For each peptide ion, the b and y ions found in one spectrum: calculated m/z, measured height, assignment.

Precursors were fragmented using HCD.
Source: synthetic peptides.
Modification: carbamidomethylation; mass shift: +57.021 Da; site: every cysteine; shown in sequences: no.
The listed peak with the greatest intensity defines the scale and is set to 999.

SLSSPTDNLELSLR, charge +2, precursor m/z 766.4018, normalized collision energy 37
<peaks>
(175.119,300) y1
(201.123,679) b2
(288.155,120) b3
(288.203,90) y2
(375.187,10) b4
(375.235,230) y3
(488.319,380) y4
(579.312,180) y10++
(617.362,380) y5
(730.446,210) y6
(844.489,549) y7
(959.516,410) y8
(1060.563,440) y9
(1157.616,999) y10
(1244.648,160) y11
(1331.680,330) y12
</peaks>

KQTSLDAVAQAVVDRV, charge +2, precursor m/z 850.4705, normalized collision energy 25
<peaks>
(118.086,50) y1
(257.161,230) b2
(274.187,440) y2
(358.208,210) b3
(389.214,210) y3
(445.241,80) b4
(488.283,380) y4
(558.325,330) b5
(587.351,150) y5
(658.388,370) y6
(673.352,759) b6
(744.389,220) b7
(786.447,999) y7
(791.931,430) b15++
(843.457,689) b8
(857.484,999) y8
(914.494,240) b9
(956.552,350) y9
(1027.589,779) y10
(1042.553,120) b10
(1113.590,140) b11
(1142.616,639) y11
(1212.658,220) b12
(1255.700,130) y12
(1311.727,70) b13
(1342.733,180) y13
(1426.754,80) b14
(1443.780,380) y14
</peaks>

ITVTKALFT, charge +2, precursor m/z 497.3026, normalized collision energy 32
<peaks>
(120.066,529) y1
(215.139,999) b2
(267.134,310) y2
(314.207,10) b3
(364.239,10) b7++
(380.218,10) y3
(390.237,10) y7++
(451.255,20) y4
(579.350,260) y5
(614.387,470) b6
(680.398,549) y6
(727.471,150) b7
(779.466,569) y7
(874.540,40) b8
(880.514,500) y8
</peaks>

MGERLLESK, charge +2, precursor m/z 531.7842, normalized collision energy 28
<peaks>
(147.113,320) y1
(189.069,20) b2
(234.145,739) y2
(363.187,50) y3
(373.232,20) y6++
(415.215,20) b7++
(458.731,20) b8++
(466.264,60) y8++
(474.213,50) b4
(476.271,20) y4
(587.297,40) b5
(589.356,20) y5
(700.381,190) b6
(745.457,20) y6
(829.424,999) b7
(874.499,30) y7
(916.456,240) b8
(931.521,130) y8
</peaks>

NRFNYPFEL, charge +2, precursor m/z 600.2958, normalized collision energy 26
<peaks>
(132.102,90) y1
(261.145,80) y2
(271.151,20) b2
(348.167,70) b5++
(396.693,290) b6++
(408.213,20) y3
(418.220,10) b3
(470.227,60) b7++
(505.266,270) y4
(532.263,140) b4
(534.749,80) b8++
(668.329,70) y5
(695.326,999) b5
(792.379,10) b6
(939.447,589) b7
(1068.490,250) b8
</peaks>

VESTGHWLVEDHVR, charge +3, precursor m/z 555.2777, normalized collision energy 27
<peaks>
(175.119,20) y1
(229.118,220) b2
(316.150,10) b3
(377.696,10) y6++
(411.246,70) y3
(455.725,10) b8++
(526.273,40) y4
(527.277,20) y8++
(595.807,50) y9++
(611.278,20) b6
(624.318,70) y10++
(655.316,100) y5
(674.841,70) y11++
(718.357,999) y12++
(754.384,110) y6
(782.879,390) y13++
(867.468,90) y7
(910.442,40) b8
(1053.548,70) y8
</peaks>

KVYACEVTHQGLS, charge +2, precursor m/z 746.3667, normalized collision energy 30
<peaks>
(110.071,114) imm(H)
(228.171,240) b2
(391.234,139) b3
(404.214,164) y4
(462.271,139) b4
(541.273,265) y5
(544.763,126) b9++
(608.793,556) b10++
(622.302,51) b5
(637.303,999) b11++
(642.321,265) y6
(693.845,594) b12++
(741.389,126) y7
(850.413,152) b7
(870.432,101) y8
(951.460,164) b8
(1030.462,240) y9
(1088.519,329) b9
(1101.499,240) y10
(1264.563,645) y11
(1363.631,114) y12
</peaks>

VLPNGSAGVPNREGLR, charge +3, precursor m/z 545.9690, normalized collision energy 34
<peaks>
(175.119,140) y1
(213.160,140) b2
(345.224,50) y3
(421.236,60) y7++
(470.770,20) y8++
(474.267,20) y4
(499.281,160) y9++
(534.799,180) y10++
(578.315,90) y11++
(606.826,450) y12++
(663.847,809) y13++
(696.367,20) b8
(712.374,999) y14++
(768.916,20) y15++
(841.464,30) y7
</peaks>

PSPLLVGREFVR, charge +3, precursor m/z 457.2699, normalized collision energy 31
<peaks>
(175.119,70) y1
(185.092,130) b2
(382.214,20) y6++
(421.256,20) y3
(431.748,40) y7++
(488.290,170) y8++
(544.832,150) y9++
(550.298,20) y4
(593.359,999) y10++
(636.875,470) y11++
</peaks>

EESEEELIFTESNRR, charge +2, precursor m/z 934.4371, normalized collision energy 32
<peaks>
(175.119,410) y1
(259.092,180) b2
(346.124,130) b3
(455.230,20) y7++
(475.167,180) b4
(511.773,60) y8++
(532.295,260) y4
(568.315,490) y9++
(604.210,110) b5
(632.836,380) y10++
(661.338,70) y5
(697.357,549) y11++
(733.252,200) b6
(761.878,100) y12++
(762.385,140) y6
(805.394,999) y13++
(846.336,230) b7
(869.916,629) y14++
(909.454,260) y7
(959.420,130) b8
(1022.538,100) y8
(1135.622,90) y9
(1264.664,40) y10
(1693.755,20) b14
</peaks>

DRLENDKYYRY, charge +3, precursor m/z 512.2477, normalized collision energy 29
<peaks>
(182.081,160) y1
(257.635,10) b4++
(272.135,90) b2
(332.658,100) y4++
(338.182,80) y2
(372.170,20) b6++
(385.219,110) b3
(396.706,210) y5++
(436.217,20) b7++
(454.219,70) y6++
(501.246,689) y3
(511.241,100) y7++
(514.262,280) b4
(517.749,150) b8++
(575.762,20) y8++
(599.280,30) b9++
(628.305,230) b5
(632.304,60) y9++
(664.309,999) y4
(743.332,420) b6
(792.404,60) y5
(871.427,70) b7
(907.431,20) y6
</peaks>

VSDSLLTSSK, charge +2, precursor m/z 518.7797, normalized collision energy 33
<peaks>
(147.113,180) y1
(187.108,320) b2
(234.145,150) y2
(302.135,40) b3
(321.177,360) y3
(389.167,30) b4
(422.225,599) y4
(502.251,10) b5
(535.309,480) y5
(648.393,190) y6
(735.425,370) y7
(850.452,669) y8
(937.484,999) y9
</peaks>